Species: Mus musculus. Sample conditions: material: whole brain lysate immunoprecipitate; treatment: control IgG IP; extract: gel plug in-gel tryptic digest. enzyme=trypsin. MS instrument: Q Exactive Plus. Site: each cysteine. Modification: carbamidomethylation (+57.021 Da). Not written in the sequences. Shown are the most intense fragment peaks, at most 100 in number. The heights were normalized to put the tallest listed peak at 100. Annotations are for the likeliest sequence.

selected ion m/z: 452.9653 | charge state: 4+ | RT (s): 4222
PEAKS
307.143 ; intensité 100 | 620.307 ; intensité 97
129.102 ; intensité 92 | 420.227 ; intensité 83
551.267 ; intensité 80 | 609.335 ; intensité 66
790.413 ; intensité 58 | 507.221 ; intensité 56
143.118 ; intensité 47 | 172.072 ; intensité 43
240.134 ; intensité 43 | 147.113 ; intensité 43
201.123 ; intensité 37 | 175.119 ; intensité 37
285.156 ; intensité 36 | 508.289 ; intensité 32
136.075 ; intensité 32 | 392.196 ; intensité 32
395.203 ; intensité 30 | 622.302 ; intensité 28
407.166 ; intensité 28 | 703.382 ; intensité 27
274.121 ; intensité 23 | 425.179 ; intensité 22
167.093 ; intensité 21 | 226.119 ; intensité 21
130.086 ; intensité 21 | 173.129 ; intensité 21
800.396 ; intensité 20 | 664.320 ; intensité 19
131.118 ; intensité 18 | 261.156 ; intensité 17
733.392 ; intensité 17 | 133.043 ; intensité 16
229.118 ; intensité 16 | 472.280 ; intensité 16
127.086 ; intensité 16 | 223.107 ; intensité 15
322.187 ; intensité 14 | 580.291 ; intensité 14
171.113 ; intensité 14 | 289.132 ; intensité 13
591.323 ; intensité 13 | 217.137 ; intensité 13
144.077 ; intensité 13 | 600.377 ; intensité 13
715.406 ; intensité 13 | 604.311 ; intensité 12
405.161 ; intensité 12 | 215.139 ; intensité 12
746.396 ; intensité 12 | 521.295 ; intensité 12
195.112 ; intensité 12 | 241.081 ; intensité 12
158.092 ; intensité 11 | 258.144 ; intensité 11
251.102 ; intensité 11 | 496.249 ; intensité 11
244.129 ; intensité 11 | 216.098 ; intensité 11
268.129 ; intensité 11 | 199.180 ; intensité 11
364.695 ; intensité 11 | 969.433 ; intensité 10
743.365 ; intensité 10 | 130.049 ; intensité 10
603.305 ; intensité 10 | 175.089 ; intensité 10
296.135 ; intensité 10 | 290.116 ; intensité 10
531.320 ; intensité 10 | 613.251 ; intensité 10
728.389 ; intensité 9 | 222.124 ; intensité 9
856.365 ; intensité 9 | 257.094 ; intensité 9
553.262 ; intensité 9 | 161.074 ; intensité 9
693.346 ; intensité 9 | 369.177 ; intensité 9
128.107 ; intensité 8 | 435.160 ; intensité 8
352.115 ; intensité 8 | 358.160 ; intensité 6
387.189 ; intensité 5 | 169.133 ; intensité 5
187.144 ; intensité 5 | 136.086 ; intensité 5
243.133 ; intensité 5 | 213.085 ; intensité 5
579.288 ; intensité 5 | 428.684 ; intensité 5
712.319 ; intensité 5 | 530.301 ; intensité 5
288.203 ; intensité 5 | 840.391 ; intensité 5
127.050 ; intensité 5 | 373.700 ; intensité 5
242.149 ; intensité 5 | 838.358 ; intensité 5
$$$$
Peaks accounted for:
147.113 → y1 +K
307.143 → y2 +C
420.227 → y3 +L
551.267 → y4 +M
622.302 → y5 +A
693.346 → y6 +A
258.144 → b2 +EK
387.189 → b3 +E
129.102 → y1-H2O
130.086 → y1-NH3
289.132 → y2-H2O
290.116 → y2-NH3
240.134 → b2-H2O
369.177 → b3-H2O
613.251 → b5-H2O
856.365 → b7-H2O
428.684 → b7-H2O(2+)
274.121 → int. AAM
358.160 → int. DLE
405.161 → int. MLC
133.043 → C(cam) immonium
First choice: EKEEDKDLEAAMLCK 99%
Modifications: only the fixed ones
Calculated mass: 1807.8332 Da
Precursor mass error: -0.6 ppm
Explained intensity: 31%
Species: Mus musculus
Observed mass: 1807.832 Da
Stretches of unproven order: E1-K2, E4-E9
Probable co-eluting peptide: TGHSLLHTLYGR, charge 3, m/z 452.24; its peaks: y1 175.119, b3 296.135, y3 395.203, b5 496.249, y4 508.289, b6 609.335, b7 746.396